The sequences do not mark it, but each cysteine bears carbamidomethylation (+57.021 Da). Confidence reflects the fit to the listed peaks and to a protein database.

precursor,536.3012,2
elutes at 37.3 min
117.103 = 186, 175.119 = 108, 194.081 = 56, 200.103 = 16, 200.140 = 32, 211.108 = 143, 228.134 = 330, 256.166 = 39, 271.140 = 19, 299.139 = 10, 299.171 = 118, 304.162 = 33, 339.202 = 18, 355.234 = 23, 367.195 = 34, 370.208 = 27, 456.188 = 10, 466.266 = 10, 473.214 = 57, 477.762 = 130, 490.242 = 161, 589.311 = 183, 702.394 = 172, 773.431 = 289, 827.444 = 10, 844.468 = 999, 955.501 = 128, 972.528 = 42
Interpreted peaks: 175.119 [y1 +R], 304.162 [y2 +E], 490.242 [y3 +W], 589.311 [y4 +V], 702.394 [y5 +L], 773.431 [y6 +A], 844.468 [y7 +A], 972.528 [y8 +Q], 228.134 [b2 +VQ], 299.171 [b3 +A], 370.208 [b4 +A], 473.214 [y3-NH3], 827.444 [y7-NH3], 955.501 [y8-NH3], 477.762 [y8-H2O++], 211.108 [b2-NH3], 466.266 [b5-NH3], 200.140 [a2], 200.103 [int(QA)], 256.166 [int(AAL)], 271.140 [int(QAA)], 355.234 [int(AALV)]
Peptide matches:
#1 VQAALVWER [0.99]
Mass error: +0.5 ppm
Matched intensity: 91%
Backbone bonds with an ion: 8 of 8
Protein: Reticulophagy regulator 3 (RETREG3, Q86VR2)
Order taken from the database: none

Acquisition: The sample analysed here came from Homo sapiens. Digestion was done with trypsin. Fragmentation was carried out by HCD.